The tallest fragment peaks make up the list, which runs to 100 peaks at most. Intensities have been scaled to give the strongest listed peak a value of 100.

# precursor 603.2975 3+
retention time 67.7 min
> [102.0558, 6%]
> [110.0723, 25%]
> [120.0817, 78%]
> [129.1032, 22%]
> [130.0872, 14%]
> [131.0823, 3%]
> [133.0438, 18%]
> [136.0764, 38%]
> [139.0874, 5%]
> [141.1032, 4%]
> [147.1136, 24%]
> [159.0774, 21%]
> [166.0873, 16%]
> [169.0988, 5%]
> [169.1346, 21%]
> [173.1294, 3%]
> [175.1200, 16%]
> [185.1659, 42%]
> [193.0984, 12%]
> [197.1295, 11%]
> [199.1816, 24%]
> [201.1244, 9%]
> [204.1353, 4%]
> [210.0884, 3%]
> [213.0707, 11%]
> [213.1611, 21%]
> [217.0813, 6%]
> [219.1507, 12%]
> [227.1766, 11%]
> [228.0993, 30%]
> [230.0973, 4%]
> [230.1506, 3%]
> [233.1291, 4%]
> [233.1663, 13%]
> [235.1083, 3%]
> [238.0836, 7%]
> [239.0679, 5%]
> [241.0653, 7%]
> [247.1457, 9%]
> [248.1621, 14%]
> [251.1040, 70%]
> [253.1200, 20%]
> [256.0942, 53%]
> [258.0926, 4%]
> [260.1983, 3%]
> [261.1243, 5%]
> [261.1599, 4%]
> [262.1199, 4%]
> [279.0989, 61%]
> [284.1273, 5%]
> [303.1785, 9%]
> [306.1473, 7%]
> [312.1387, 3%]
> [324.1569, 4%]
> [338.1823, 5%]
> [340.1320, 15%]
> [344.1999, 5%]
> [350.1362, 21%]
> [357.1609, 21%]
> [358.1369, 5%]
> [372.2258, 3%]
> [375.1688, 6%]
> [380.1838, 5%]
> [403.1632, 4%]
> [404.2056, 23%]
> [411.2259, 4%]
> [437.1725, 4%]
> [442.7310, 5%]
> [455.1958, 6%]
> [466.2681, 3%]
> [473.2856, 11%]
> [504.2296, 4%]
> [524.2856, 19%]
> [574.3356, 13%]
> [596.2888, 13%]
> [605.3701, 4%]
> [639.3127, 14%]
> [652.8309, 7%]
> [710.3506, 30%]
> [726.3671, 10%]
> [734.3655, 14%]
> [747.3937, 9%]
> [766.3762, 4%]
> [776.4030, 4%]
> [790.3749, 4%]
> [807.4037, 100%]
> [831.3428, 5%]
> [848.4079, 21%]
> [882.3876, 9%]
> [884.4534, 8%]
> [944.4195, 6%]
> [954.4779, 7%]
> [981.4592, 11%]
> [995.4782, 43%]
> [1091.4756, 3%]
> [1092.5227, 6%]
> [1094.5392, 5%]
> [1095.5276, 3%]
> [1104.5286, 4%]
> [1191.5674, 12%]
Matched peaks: 147.1136 -> y_1+, 248.1621 -> y_2+, 747.3937 -> y_6+, 884.4534 -> y_7+, 442.7310 -> y_7++, 1104.5286 -> y_9+, 1191.5674 -> y_10+, 596.2888 -> y_10++, 652.8309 -> y_11++, 726.3671 -> y_12++, 258.0926 -> b_2+, 357.1609 -> b_3+, 504.2296 -> b_4+, 129.1032 -> y_1-H2O+, 130.0872 -> y_1-NH3+, 230.1506 -> y_2-H2O+, 133.0438 -> a_1+, 230.0973 -> a_2+, 344.1999 -> internal PVF, 102.0558 -> immonium E, 110.0723 -> immonium H, 120.0817 -> immonium F, 136.0764 -> immonium Y
Proposed peptide: C[+57.0215]PVFISGYHEQELTK
Reliability: secure, 99%
Mods: carbamidomethylation on C1
Precursor error: +5.3 ppm
Matched intensity: 25%
Cleavages seen: 9 of 14
Protein: Mss51p (MSS51, A0A1D8PU44)
Taxon: Candida albicans
Neutral mass: 1806.871 Da
Order not fixed by the main ion series: C1-P2, G7-Y8, E10-L13

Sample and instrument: Organism of origin: Candida albicans. For digestion, trypsin was used. MS2 spectra: HCD, acquired on LTQ Orbitrap Elite.